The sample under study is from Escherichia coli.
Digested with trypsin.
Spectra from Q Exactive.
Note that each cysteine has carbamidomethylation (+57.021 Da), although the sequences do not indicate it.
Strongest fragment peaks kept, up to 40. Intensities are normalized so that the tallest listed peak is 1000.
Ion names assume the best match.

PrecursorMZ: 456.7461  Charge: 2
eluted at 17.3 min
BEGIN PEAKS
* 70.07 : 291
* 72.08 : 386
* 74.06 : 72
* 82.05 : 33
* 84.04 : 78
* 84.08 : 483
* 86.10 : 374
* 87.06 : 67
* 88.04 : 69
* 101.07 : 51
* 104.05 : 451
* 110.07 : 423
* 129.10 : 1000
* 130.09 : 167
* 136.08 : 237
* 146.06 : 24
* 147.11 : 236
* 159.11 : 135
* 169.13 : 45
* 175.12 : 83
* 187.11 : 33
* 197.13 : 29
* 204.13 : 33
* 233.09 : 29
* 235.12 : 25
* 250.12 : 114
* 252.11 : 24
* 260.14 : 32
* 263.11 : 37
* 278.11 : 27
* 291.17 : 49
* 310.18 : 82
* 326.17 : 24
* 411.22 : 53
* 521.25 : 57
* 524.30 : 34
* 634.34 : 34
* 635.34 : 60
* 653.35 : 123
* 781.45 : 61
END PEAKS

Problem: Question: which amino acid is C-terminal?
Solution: K = lysine.

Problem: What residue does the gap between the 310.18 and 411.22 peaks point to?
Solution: The spacing of 101.04 matches threonine (T), whose residue mass is 101.05.

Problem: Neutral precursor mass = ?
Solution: The neutral mass is 911.478 Da, from (m/z − 1.00728) × 2.

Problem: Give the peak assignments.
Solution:
147.11: y_1
310.18: y_2
411.22: y_3
524.30: y_4
653.35: y_5
781.45: y_6
260.14: b_2
129.10: y_1-H2O
130.09: y_1-NH3
635.34: y_5-H2O
74.06: imm(T)
84.04: imm(E-H2O)
84.08: imm(K-NH3)
86.10: imm(L/I)
104.05: imm(M)
136.08: imm(Y)

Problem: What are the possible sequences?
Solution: MKELTYK - 0.99

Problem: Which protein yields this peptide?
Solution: Phosphoribosylaminoimidazole-succinocarboxamide synthase (purC, P0A7D9), residues 151 to 157.

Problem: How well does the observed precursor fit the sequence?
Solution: Calculation gives m/z 456.7466, hence an error of -1.1 ppm.